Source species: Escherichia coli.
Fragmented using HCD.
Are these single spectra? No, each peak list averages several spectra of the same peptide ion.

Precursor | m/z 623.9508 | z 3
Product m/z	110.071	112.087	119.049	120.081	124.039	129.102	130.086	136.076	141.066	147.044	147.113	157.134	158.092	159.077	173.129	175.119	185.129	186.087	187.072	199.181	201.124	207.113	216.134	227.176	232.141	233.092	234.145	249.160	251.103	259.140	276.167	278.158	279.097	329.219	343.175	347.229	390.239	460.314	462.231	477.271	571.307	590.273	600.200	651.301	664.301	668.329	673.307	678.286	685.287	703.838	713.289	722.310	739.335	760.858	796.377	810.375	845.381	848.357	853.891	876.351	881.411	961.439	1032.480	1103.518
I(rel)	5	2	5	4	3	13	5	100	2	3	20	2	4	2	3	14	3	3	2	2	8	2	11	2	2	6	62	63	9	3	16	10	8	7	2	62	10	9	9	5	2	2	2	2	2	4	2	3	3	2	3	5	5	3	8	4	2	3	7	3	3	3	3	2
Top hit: YDANNIYLAANYGETR plus a sodium ion in place of a proton (+21.982 Da), site not determined - 99%
From protein: Outer membrane porin F (ompF, P02931) | Position in protein: 242-257 | Organism: Escherichia coli
Annotated peaks: 112.087 -> imm. R-NH3 | 136.076 -> imm. Y | 158.092 -> y1-NH3 | 175.119 -> y1 | 259.140 -> y2-NH3 | 276.167 -> y2 | 390.239 -> internal-IYL | 462.231 -> y4 | 600.200 -> b5 | 685.287 -> a6 | 713.289 -> b6 | 722.310 -> y6-NH3 | 739.335 -> y6 | 810.375 -> y7 | 845.381 -> y15-NH3(2+) | 848.357 -> a7 | 853.891 -> y15(2+) | 876.351 -> b7 | 881.411 -> y8